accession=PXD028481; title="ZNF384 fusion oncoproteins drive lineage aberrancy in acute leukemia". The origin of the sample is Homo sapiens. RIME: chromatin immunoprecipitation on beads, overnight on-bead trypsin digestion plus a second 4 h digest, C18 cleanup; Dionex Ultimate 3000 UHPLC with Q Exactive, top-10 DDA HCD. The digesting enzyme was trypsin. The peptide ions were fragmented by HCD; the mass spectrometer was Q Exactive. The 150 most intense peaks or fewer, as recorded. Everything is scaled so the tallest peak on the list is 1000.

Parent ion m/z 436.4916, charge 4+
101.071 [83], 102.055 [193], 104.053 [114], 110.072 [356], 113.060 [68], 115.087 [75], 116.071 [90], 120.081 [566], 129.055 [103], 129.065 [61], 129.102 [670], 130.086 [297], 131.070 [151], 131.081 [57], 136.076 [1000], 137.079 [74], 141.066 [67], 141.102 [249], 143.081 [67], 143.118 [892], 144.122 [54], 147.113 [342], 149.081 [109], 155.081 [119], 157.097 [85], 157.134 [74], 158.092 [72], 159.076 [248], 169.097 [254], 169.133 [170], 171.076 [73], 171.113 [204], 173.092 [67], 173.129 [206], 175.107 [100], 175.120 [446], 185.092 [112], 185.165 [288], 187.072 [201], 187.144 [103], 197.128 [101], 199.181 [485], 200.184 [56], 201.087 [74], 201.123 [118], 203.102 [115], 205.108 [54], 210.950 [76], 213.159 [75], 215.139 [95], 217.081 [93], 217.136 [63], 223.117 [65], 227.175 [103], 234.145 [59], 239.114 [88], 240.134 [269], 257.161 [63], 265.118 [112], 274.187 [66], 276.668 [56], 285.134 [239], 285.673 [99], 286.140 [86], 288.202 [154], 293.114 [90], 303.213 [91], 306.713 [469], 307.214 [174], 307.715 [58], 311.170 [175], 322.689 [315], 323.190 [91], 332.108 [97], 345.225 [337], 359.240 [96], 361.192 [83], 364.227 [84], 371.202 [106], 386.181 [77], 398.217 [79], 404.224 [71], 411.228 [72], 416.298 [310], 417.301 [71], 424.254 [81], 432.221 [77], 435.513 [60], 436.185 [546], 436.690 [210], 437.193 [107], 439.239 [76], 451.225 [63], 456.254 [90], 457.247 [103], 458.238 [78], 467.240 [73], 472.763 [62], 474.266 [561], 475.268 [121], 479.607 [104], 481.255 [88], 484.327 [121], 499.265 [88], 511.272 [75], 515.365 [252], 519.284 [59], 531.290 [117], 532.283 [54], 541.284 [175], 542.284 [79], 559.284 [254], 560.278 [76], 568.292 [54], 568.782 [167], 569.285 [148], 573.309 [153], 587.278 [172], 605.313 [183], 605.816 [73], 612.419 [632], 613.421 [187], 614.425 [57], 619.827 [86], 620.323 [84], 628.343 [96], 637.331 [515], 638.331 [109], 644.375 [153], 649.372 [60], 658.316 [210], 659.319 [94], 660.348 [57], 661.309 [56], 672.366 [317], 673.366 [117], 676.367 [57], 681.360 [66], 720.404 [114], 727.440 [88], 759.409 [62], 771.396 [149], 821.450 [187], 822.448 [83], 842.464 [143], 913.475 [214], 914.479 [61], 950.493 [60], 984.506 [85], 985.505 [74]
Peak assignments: 147.113 y1 +K, 303.213 y2 +R, 416.298 y3 +I, 515.365 y4 +V, 612.419 y5 +P, 306.713 y5 2+, 727.440 y6 +D, 364.227 y6 2+, 842.464 y7 +D, 573.309 y10 2+ +TTT, 398.217 b3 +IFH, 499.265 b4 +T, 129.102 y1-H2O, 130.086 y1-NH3, 481.255 b4-H2O, 681.360 b6-H2O, 332.108 internal TDD, 386.181 internal FHT, 110.072 imm H, 120.081 imm F, 307.214 y5 2+ isotope, 307.715 y5 2+ 2nd isotope, 417.301 y3 isotope, 613.421 y5 isotope, 614.425 y5 2nd isotope
Peptide candidates:
- IFHTVTTTDDPVIRK: almost certain, 99%
Precursor error: +0.6 ppm
Explained intensity: 23%
Backbone bonds with an ion: 10 of 14
Protein's organism: Homo sapiens
Precursor neutral mass: 1741.937 Da